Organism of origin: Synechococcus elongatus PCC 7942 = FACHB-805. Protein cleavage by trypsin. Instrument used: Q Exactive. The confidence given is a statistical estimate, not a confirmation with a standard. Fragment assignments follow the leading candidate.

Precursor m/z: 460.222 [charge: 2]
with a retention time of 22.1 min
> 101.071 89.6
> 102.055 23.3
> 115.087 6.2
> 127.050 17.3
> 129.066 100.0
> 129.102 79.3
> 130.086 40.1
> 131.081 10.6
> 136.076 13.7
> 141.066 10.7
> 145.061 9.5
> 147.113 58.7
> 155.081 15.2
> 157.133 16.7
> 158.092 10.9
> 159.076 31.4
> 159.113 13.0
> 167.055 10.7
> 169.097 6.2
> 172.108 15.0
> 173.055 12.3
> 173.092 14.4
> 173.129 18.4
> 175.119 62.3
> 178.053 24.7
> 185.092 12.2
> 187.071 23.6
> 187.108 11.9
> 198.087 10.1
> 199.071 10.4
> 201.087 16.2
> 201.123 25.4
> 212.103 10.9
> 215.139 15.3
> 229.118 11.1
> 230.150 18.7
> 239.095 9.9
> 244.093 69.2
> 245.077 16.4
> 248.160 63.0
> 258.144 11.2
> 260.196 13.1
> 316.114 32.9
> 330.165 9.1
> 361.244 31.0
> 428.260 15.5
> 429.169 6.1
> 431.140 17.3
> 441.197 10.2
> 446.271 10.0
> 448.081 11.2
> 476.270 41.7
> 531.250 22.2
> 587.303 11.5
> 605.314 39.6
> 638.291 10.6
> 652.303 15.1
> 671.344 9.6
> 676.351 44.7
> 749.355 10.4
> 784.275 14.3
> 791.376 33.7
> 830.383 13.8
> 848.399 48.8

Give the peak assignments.
147.113 y1 +K | 248.160 y2 +T | 361.244 y3 +L | 476.270 y4 +D | 605.314 y5 +E | 676.351 y6 +A | 791.376 y7 +D | 848.399 y8 +G | 129.066 b2 +AG | 244.093 b3 +D | 129.102 y1-H2O | 130.086 y1-NH3 | 230.150 y2-H2O | 587.303 y5-H2O | 330.165 y6-NH3^2 | 830.383 y8-H2O | 101.071 a2 | 145.061 int. GD-CO | 159.076 int. DA-CO | 173.055 int. GD | 173.092 int. AE-CO | 187.071 int. DA | 201.087 int. AE | 201.123 int. DL-CO | 215.139 int. LT | 229.118 int. DL | 245.077 int. ED | 316.114 int. DAE | 431.140 int. DAED | 102.055 Imm-E

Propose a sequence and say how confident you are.
AGDAEDLTK (99%)

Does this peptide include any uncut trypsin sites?
Zero.